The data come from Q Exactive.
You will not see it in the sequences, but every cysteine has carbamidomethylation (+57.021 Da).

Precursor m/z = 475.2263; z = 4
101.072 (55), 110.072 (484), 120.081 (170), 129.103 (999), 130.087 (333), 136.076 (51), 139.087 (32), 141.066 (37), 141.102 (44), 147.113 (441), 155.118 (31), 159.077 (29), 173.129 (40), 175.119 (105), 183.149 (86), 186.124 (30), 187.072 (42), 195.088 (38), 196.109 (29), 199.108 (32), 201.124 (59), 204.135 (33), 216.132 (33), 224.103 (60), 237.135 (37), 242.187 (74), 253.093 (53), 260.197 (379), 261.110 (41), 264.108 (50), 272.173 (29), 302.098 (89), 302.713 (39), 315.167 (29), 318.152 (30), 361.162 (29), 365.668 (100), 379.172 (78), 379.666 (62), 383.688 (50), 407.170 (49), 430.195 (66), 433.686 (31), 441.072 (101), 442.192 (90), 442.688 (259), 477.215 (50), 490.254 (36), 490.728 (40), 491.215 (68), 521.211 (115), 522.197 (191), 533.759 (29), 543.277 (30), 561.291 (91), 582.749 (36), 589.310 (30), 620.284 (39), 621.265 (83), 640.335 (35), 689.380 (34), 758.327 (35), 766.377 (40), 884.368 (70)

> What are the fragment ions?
{"147.113": "y1 +K", "260.197": "y2 +I", "490.254": "y4 +DD", "561.291": "y5 +A", "689.380": "y6 +K", "533.759": "y9 2+ +S[+79.9663]PL", "129.103": "y1-H2O", "130.087": "y1-NH3", "242.187": "y2-H2O", "543.277": "y5-H2O", "407.170": "b4-NH3", "521.211": "b5-H2O", "522.197": "b5-NH3", "261.110": "b5-H2O 2+", "620.284": "b6-H2O", "621.265": "b6-NH3", "758.327": "b7-NH3", "379.172": "b7-H2O 2+", "379.666": "b7-NH3 2+", "101.072": "a1", "141.066": "internal-GT-H2O", "159.077": "internal-GT", "187.072": "internal-AD", "195.088": "internal-HG", "237.135": "internal-VH", "253.093": "internal-HD", "302.098": "internal-ADD", "315.167": "internal-KAD", "430.195": "internal-KADD", "640.335": "internal-PLKADD", "110.072": "imm. H"}

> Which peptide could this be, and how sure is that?
QGTHDVHGS[+79.9663]PLKADDIK
Estimated confidence: strong, 90%